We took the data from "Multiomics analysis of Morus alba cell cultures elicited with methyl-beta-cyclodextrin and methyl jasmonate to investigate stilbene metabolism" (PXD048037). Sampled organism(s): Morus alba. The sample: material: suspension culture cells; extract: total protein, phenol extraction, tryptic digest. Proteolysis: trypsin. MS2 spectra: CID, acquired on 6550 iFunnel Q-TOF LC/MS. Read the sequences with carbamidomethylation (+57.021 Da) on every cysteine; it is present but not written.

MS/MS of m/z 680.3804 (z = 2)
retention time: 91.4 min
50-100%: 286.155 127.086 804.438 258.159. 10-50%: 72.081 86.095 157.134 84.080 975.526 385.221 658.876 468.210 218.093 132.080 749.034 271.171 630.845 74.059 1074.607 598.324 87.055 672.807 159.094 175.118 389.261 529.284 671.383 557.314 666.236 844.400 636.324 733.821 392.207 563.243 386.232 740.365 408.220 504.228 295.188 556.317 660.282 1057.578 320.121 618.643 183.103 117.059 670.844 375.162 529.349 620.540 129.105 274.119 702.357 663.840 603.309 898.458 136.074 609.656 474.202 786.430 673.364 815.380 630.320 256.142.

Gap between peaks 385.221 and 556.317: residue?
Difference 171.096, in line with lysine (K) with carbamylation (residue mass 171.101).

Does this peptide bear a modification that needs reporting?
Yes, modified as follows: carbamylation on K4.

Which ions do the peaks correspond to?
y3+ = 408.220, y6+ = 804.438, y7+ = 975.526, y8+ = 1074.607, y9++ = 630.845, b2+ = 286.155, b3+ = 385.221, b4+ = 556.317, y8-NH3+ = 1057.578, y8-NH3++ = 529.284, b9-H2O++ = 598.324, a2+ = 258.159, p-H2O++ = 671.383, V immonium = 72.081, K-NH3 immonium = 84.080, L/I immonium = 86.095, N immonium = 87.055, W immonium = 159.094

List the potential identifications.
VWVK[Carbamyl]PWLNFK (high, 90%)

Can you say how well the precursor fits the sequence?
-2.7 ppm, based on a calculated m/z of 680.3822.

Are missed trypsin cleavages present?
Count: 0.